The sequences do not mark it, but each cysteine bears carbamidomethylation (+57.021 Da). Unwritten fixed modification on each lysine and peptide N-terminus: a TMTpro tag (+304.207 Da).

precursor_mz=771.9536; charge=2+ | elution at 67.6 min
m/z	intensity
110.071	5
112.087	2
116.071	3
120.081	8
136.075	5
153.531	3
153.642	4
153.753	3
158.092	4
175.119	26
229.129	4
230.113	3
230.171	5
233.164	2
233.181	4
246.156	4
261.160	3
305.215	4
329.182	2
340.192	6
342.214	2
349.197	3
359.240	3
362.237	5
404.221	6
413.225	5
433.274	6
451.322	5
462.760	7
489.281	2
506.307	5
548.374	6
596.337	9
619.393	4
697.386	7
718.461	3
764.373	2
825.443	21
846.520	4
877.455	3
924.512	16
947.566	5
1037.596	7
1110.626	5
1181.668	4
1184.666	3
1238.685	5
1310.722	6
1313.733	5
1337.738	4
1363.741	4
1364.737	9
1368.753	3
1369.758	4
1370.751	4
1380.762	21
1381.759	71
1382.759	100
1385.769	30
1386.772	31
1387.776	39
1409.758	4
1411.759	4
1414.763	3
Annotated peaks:
R-NH3 immonium: 112.087
F immonium: 120.081
Y immonium: 136.075
y1-NH3: 158.092
y1: 175.119
y2-NH3: 229.129
y2: 246.156
cleaved tag: 305.215
int TQV: 329.182
y3-NH3: 342.214
y3: 359.240
b1: 362.237
b2: 433.274
y4-NH3: 489.281
y4: 506.307
b3: 596.337
y5: 619.393
b4: 697.386
y6: 718.461
b5: 825.443
y7: 846.520
b6: 924.512
y8: 947.566
b7: 1037.596
y9: 1110.626
y10: 1181.668
b8: 1184.666
Possible sequences: {"GAYTQVIFLAR": "99%"}
Mods: only the fixed ones
Elemental formula: C66[13C]7H116N16[15N]2O18
Error: +2.3 ppm
Share of listed intensity explained: 29%
Cleavages seen: 10 of 10
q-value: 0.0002
Source protein: Lysosomal alpha-glucosidase (GAA, P10253)
Protein's organism: Homo sapiens
Measured neutral mass: 1541.893 Da
Order not fixed by the main ion series: none

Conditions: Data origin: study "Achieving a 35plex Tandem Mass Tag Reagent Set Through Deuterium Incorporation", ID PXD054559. The sample was obtained from Homo sapiens. Recorded for this sample: material: cells. Digestion: trypsin. Note that fragmentation was by HCD.